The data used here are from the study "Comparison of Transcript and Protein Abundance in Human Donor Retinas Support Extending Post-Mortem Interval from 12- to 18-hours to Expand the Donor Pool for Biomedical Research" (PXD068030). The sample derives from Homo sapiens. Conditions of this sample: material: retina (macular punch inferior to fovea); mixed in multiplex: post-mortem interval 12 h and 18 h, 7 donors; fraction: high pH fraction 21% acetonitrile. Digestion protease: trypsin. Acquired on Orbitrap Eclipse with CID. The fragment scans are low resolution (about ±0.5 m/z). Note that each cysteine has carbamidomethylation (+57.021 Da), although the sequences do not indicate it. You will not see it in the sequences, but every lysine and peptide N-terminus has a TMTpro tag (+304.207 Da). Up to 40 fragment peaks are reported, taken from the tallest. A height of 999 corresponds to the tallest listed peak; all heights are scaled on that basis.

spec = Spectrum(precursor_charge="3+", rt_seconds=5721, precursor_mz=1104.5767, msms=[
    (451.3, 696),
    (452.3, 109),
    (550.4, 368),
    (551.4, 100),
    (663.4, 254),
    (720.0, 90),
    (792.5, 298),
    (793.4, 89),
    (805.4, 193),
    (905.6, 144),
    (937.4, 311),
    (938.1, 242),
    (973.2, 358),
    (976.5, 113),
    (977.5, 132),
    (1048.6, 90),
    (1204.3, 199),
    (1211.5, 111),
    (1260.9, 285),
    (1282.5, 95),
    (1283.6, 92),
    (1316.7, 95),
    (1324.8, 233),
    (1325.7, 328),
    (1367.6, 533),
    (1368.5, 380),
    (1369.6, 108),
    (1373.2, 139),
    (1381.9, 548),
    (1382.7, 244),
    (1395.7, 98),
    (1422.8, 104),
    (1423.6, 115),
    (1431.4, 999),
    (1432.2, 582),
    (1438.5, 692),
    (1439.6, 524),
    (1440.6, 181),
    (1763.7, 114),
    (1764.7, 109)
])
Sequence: DATNVGDEGGFAPNILEN(deam)SEALELVK
Confidence: toss-up, 50%
Alternatives: DATNVGDEGGFAPN(deam)ILENSEALELVK, long shot, 35%
Source protein: Gamma-enolase (ENO2, P09104)
Protein's organism: Homo sapiens
Fragment ions, assuming the first:
- y1+, 451.3
- y1+ iso1, 452.3
- y2+, 550.4
- y2+ iso1, 551.4
- y3+, 663.4
- b12++, 720.0
- y4+, 792.5
- y4+ iso1, 793.4
- b5+, 805.4
- y5+, 905.6
- y14++, 937.4
- y15++, 973.2
- y6+, 976.5
- b7+, 977.5
- b21++, 1204.3
- b22++, 1260.9
- b11+, 1367.6
- b11+ iso1, 1368.5
- b24++, 1381.9
- b25++, 1431.4
- b12+, 1438.5
- b12+ iso1, 1439.6